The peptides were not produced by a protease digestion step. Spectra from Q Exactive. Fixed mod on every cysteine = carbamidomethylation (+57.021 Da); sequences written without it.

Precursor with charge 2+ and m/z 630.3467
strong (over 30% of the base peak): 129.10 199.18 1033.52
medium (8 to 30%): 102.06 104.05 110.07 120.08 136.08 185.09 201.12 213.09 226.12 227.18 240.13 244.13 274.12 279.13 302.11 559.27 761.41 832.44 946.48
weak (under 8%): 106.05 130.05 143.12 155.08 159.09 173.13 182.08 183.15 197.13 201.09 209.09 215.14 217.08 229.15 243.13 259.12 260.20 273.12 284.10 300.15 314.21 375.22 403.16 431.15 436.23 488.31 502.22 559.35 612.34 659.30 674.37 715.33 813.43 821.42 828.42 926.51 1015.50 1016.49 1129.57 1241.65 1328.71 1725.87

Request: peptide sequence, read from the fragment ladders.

The precursor ion at m/z 630.3467 carries charge 2+, so its neutral mass is 1258.679 Da.

y series read C-terminus first; origin at water plus a proton (19.018):
y2 260.20: +241.18 = a gap, perhaps K + L/I
y3 375.22: +115.02 = D
y4 488.31: +113.09 = L/I
y5 559.35: +71.04 = A
y6 674.37: +115.02 = D
y7 761.41: +87.04 = S
y8 832.44: +71.03 = A
y9 946.48: +114.04 = N
y10 1033.52: +87.04 = S
Gap from the last y ion to MH+: 226.17 = a gap consistent with L/I + L/I

b ladder as read from the N-terminus, with a proton (1.007) as the base:
b2 227.18: +226.17 = a gap consistent with L/I + L/I
b3 314.21: +87.03 = S

Together the steps give [226.17 Da]SNASDALD[241.18 Da], with each open stretch written as its mass. Each L may be isoleucine.

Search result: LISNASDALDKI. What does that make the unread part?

Gap 226.17 -> LI (226.168)
Gap 241.18 -> KI (241.179)
Its calculated mass is 1258.677 Da, and the precursor gives 1258.679.

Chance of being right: 99%
Annotation: y2 +KI at 260.20; y3 +D at 375.22; y4 +L at 488.31; y5 +A at 559.35; y6 +D at 674.37; y7 +S at 761.41; y8 +A at 832.44; y9 +N at 946.48; y10 +S at 1033.52; b2 +LI at 227.18; b3 +S at 314.21; y10-H2O at 1015.50; y10-NH3 at 1016.49; y11-NH3 at 1129.57; a2 at 199.18; int SNA at 273.12; int DAL at 300.15